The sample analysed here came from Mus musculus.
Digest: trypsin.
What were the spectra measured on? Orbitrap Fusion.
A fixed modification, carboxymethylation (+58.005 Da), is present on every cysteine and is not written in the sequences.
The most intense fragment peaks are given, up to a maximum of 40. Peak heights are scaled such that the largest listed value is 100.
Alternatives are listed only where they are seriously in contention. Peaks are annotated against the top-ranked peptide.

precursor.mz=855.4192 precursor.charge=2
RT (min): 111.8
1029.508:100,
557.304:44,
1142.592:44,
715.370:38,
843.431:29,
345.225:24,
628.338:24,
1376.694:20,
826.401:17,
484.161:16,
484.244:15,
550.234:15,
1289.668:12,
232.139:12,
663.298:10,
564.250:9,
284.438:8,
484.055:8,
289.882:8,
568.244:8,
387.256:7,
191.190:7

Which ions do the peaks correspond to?
y2 +GR (232.139), y3 +I (345.225), y5 +PD (557.304), y6 +A (628.338), y7 +S (715.370), y8 +Q (843.431), y9 +W (1029.508), y10 +I (1142.592), y11 +F (1289.668), y12 +S (1376.694), b5 (568.244), y8-NH3 (826.401), b5-H2O (550.234)

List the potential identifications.
1) VSM(ox)SFIWQSAPDIGR (firm, 99%)